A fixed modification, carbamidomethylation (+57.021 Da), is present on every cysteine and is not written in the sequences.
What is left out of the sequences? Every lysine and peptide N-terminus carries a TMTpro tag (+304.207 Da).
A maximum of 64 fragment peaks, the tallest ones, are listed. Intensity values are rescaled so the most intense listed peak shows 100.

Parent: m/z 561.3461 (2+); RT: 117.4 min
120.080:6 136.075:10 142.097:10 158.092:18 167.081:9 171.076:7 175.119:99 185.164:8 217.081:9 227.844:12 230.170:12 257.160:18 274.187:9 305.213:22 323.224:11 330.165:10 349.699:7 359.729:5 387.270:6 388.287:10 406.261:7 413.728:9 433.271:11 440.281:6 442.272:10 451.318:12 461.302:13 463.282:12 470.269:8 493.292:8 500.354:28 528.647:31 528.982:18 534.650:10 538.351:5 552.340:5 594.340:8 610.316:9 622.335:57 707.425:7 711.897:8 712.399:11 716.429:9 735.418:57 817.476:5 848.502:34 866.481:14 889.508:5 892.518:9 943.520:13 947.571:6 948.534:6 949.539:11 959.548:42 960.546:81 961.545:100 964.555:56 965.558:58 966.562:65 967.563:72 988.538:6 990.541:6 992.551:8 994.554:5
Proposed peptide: TSELLVR, 0.99
Formula: C43[13C]7H89N11[15N]2O15; Mass error: -0.0 ppm; Share of listed intensity explained: 32%; Bonds covered: 6 of 6; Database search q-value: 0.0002; Species: Homo sapiens; Precursor neutral mass: 1120.678 Da
Interpreted peaks:
120.080 6 unassigned
136.075 10 unassigned
142.097 10 unassigned
158.092 18 y1-NH3
167.081 9 unassigned
171.076 7 unassigned
175.119 99 y1
185.164 8 unassigned
217.081 9 unassigned
227.844 12 unassigned
230.170 12 unassigned
257.160 18 y2-NH3
274.187 9 y2
305.213 22 cleaved tag
323.224 11 unassigned
330.165 10 internal-SEL
349.699 7 unassigned
359.729 5 unassigned
387.270 6 y3
388.287 10 unassigned
406.261 7 b1
413.728 9 unassigned
433.271 11 unassigned
440.281 6 unassigned
442.272 10 unassigned
451.318 12 unassigned
461.302 13 unassigned
463.282 12 unassigned
470.269 8 unassigned
493.292 8 b2
500.354 28 y4
528.647 31 unassigned
528.982 18 unassigned
534.650 10 unassigned
538.351 5 unassigned
552.340 5 precursor-H2O²⁺
594.340 8 a3
610.316 9 unassigned
622.335 57 b3
707.425 7 a4
711.897 8 unassigned
712.399 11 unassigned
716.429 9 y6
735.418 57 b4
817.476 5 unassigned
848.502 34 b5
866.481 14 unassigned
889.508 5 unassigned
892.518 9 unassigned
943.520 13 unassigned
947.571 6 b6
948.534 6 unassigned
949.539 11 unassigned
959.548 42 unassigned
960.546 81 unassigned
961.545 100 unassigned
964.555 56 unassigned
965.558 58 unassigned
966.562 65 unassigned
967.563 72 unassigned
988.538 6 unassigned
990.541 6 unassigned
992.551 8 unassigned
994.554 5 unassigned

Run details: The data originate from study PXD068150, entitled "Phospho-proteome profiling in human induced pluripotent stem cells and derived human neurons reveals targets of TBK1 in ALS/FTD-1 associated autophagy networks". The sample originates from Homo sapiens. Conditions of this sample: method: TMTpro 18-plex, Orbitrap HCD MS2. The digestion used trypsin. Fragmentation | HCD.